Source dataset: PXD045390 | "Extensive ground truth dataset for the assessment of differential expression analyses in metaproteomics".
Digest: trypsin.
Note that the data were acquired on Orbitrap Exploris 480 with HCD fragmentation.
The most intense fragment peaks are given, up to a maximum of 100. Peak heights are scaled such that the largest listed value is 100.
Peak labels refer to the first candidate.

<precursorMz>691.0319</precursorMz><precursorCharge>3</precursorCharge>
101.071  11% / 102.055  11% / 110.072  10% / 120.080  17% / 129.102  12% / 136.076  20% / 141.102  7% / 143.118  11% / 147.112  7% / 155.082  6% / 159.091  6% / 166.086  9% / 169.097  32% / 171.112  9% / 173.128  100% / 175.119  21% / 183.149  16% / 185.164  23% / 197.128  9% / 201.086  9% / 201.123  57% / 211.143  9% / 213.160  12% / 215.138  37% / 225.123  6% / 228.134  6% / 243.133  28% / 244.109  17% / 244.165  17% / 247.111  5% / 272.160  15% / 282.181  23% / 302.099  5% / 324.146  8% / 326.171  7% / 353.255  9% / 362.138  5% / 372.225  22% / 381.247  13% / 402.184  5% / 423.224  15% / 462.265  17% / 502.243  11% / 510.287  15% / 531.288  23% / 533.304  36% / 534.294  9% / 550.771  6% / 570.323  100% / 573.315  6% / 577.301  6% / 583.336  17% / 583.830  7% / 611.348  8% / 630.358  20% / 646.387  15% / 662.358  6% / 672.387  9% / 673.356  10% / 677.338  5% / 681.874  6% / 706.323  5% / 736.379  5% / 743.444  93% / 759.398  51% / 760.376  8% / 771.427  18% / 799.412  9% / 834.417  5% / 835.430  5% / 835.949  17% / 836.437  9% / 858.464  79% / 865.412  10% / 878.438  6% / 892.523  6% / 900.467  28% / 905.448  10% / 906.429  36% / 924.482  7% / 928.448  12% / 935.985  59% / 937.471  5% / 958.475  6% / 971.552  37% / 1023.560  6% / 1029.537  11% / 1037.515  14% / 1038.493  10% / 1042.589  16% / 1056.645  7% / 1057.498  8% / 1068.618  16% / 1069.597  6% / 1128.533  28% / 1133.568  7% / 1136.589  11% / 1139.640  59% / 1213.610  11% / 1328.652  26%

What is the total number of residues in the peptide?
Its length is 19 residues.

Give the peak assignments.
175.119 -> y1+ +R, 462.265 -> y4+ +SIS, 533.304 -> y5+ +A, 646.387 -> y6+ +L, 743.444 -> y7+ +P, 372.225 -> y7++, 858.464 -> y8+ +D, 971.552 -> y9+ +I, 1068.618 -> y10+ +P, 583.336 -> y11++ +P, 771.427 -> y14++ +GRY, 835.949 -> y15++ +E, 900.467 -> y16++ +E, 935.985 -> y17++ +A, 201.123 -> b2+ +SL, 272.160 -> b3+ +A, 906.429 -> b8+, 502.243 -> b9++ +P, 550.771 -> b10++ +P, 1213.610 -> b11+ +I, 1328.652 -> b12+ +D, 173.128 -> a2+, 244.165 -> a3+, 878.438 -> a8+, 183.149 -> internal PI-CO, 201.086 -> internal AE, 211.143 -> internal PI, 282.181 -> internal PLA, 326.171 -> internal PID, 423.224 -> internal PPID, 102.055 -> immonium E, 136.076 -> immonium Y

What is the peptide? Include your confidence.
SLAEEGRYPPIDPLASISR 0.99
Likely interfering peptide: IEPALVEVGLADR (2+), giving 243.133 -> b2+, 531.288 -> y5+, 630.358 -> y6+, 759.398 -> y7+, 1042.589 -> y10+, 1139.640 -> y11+